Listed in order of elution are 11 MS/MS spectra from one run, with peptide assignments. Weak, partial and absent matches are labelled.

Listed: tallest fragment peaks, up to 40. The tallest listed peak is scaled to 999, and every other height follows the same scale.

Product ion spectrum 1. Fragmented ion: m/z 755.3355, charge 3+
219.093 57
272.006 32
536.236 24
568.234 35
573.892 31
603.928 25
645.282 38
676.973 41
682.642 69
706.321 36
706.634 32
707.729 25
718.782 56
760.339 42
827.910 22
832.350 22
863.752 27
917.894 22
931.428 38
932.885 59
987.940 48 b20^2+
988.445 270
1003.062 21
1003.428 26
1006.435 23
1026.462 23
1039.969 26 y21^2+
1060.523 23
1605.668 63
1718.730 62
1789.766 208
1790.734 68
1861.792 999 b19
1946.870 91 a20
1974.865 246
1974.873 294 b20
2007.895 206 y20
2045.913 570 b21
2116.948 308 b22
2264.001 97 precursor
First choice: ANAPSC(+57.02)GHDHHNHGVAGAALAAE, low

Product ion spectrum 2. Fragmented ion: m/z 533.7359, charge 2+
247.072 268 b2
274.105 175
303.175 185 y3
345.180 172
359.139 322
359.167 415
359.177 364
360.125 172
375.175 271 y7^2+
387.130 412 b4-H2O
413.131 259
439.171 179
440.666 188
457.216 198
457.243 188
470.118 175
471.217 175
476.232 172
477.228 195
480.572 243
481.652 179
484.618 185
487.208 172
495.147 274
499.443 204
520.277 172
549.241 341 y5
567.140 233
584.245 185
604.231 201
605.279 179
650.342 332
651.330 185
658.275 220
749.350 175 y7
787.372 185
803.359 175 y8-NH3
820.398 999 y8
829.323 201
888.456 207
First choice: MDASIMDGAR, medium

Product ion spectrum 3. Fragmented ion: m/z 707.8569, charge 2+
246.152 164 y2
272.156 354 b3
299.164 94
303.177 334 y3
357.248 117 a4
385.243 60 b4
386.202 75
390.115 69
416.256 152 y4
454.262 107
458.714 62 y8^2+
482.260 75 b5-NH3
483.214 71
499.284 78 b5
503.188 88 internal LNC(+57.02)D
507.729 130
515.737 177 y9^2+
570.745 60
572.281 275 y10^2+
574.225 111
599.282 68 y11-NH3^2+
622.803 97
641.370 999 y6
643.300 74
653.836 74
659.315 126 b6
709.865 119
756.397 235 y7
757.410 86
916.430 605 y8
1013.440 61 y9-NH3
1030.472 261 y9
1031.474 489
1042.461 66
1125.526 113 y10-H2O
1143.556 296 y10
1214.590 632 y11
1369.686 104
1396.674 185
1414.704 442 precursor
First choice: SLALNC(+57.02)DPQLGAR, high
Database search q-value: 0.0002 | Cleavage: one end was not made by the enzyme | Order taken from the database: S1-L2, P8-Q9, A12-R13

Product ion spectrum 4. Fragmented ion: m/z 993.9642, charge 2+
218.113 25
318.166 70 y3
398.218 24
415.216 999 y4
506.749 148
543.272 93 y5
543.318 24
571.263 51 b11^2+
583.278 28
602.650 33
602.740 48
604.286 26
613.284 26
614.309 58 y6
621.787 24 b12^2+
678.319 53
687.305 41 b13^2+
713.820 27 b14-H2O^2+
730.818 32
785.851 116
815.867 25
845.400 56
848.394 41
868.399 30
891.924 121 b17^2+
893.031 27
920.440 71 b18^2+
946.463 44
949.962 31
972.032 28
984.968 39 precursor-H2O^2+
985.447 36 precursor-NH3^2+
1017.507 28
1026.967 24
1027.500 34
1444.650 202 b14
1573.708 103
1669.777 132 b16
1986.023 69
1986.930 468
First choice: LVAC(+57.02)VHGDTSTTMAQPLGE, fairly high
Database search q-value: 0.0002 | Cleavage: one end was not made by the enzyme | Order taken from the database: L1-T11

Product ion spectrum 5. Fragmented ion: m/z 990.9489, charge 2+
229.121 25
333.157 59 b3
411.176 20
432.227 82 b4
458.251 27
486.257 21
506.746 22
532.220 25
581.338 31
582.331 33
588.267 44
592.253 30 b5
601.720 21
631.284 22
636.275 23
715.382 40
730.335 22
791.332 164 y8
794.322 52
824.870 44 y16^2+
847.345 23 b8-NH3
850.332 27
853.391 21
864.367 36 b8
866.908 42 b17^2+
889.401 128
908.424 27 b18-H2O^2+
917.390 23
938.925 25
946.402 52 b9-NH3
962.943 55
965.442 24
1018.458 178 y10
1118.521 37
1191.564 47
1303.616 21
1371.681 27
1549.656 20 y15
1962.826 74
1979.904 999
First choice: GFQVC(+57.02)SNAVQVHGGSGFTE, fairly high
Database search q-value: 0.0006 | Cleavage: one end was not made by the enzyme | Order taken from the database: G1-Q3, S6-A8, Q10-V11, H12-F17, T18-E19

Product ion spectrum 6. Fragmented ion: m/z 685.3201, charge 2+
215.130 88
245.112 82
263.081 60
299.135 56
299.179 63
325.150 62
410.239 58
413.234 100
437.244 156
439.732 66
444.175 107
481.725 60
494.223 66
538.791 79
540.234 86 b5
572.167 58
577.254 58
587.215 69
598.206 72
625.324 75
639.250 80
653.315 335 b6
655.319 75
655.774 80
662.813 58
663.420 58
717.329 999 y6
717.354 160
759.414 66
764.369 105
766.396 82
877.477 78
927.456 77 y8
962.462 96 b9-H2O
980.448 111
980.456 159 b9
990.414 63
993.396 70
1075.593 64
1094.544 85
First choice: TDPEPLPETIEE, medium

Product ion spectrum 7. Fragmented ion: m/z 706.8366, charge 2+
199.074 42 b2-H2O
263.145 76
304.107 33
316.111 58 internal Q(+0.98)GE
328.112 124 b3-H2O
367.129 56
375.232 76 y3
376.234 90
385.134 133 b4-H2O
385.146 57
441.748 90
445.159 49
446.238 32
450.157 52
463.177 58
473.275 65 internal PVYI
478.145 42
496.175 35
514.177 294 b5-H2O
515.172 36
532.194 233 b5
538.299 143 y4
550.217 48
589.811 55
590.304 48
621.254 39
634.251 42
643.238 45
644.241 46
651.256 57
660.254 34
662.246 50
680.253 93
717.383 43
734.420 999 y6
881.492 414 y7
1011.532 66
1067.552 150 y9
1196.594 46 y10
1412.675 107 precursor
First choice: ESQ(+0.98)GEFPVYISR, high
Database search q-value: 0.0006 | Order taken from the database: E1-S2, G4-E5, P7-V8, I10-R12

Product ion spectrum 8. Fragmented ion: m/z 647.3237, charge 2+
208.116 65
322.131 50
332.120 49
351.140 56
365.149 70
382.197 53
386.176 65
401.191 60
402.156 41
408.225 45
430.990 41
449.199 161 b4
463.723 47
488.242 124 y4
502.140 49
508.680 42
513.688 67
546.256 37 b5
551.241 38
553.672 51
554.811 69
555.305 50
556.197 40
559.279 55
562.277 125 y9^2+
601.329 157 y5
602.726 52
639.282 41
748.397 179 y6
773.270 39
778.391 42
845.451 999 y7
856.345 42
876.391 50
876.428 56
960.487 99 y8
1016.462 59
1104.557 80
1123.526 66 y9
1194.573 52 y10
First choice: VAYDPFLSPER, high
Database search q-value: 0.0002 | Cleavage: one end was not made by the enzyme | Order taken from the database: S8-R11

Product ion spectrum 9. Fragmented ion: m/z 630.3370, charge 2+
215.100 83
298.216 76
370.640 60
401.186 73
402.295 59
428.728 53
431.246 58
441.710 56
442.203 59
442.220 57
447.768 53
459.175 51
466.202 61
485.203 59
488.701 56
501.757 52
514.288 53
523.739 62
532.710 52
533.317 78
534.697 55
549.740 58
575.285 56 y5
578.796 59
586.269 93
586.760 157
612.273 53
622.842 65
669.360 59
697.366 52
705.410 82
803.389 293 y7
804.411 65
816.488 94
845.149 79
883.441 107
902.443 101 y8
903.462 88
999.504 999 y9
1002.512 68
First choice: FIPVLDDGRLD, medium

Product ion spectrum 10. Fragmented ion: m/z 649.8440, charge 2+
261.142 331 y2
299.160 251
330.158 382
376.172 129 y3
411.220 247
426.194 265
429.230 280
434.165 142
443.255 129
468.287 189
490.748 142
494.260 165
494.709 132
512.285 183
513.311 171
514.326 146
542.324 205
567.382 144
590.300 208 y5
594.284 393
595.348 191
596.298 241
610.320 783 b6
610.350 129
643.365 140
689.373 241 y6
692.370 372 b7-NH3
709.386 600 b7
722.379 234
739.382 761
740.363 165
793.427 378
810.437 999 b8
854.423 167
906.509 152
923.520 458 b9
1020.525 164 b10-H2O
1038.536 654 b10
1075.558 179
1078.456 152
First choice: ALNPDVVTLDIE, medium

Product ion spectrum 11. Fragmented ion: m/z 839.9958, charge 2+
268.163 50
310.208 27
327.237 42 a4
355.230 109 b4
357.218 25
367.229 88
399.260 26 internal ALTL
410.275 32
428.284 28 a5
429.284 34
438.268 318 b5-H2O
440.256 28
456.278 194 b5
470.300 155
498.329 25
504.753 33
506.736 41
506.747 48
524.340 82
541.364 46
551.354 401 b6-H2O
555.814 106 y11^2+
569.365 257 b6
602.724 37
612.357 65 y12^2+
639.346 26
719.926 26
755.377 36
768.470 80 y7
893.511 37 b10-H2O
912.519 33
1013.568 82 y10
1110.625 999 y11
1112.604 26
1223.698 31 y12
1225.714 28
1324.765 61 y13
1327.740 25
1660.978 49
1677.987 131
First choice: AVALTLPSSAGPVNILR, fairly high
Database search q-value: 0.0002 | Cleavage: one end was not made by the enzyme | Order taken from the database: A1-L4, S8-A10, G11-R17

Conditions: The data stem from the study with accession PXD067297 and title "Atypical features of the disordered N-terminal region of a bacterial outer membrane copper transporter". The sample comes from Caulobacter vibrioides NA1000. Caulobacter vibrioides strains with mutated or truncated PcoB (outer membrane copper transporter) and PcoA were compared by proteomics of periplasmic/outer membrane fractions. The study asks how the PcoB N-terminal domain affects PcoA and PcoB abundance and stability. The proteins underwent trypsin digestion. Acquired on timsTOF Pro.